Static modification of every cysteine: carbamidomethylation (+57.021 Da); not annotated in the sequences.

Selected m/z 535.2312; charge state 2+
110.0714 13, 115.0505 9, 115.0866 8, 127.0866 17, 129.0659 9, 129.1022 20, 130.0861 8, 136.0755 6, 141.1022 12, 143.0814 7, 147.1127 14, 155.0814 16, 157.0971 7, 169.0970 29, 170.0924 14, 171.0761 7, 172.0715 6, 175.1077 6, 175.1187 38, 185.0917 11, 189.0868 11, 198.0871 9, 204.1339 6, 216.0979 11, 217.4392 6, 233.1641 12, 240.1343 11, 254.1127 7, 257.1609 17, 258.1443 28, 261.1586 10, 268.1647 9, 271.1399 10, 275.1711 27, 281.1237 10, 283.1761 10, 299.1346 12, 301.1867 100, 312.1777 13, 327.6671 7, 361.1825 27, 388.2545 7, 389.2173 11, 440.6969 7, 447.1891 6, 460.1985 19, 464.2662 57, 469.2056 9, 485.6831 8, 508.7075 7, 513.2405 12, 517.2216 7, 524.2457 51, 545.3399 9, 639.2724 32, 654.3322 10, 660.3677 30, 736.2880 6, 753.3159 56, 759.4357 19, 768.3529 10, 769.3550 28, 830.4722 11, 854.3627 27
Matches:
1. GGTTNDYGER (near certain, 99%)
Molecular formula: C42H64N14O19 | Theoretical neutral mass: 1068.4472 Da | Backbone bonds with an ion: 7 of 9 | Protein: Nucleolar GTPase/ATPase p130 (A0A0F7SJ29) | Position in protein: 404-413 | Organism: Phaffia rhodozyma | Precursor neutral mass: 1068.448 Da
Marked peaks: b2 (115.05) | immonium Y (136.08) | y1 (175.12) | b3-H2O (198.09) | b3 (216.10) | b4-H2O (299.13) | y3 (361.18) | y8-H2O(2+) (469.21) | y4 (524.25) | y5 (639.27) | y6-NH3 (736.29) | y6 (753.32) | y7 (854.36)

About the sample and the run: The sample derives from Phaffia rhodozyma. Experimental condition: strain: CBS 6938; material: cells; time: 12 h culture; extract: K-ε-GG ubiquitin remnant peptide enrichment. The protein sample was treated with trypsin for digestion. For these measurements the instrument was Q Exactive HF-X and fragmentation was done by HCD.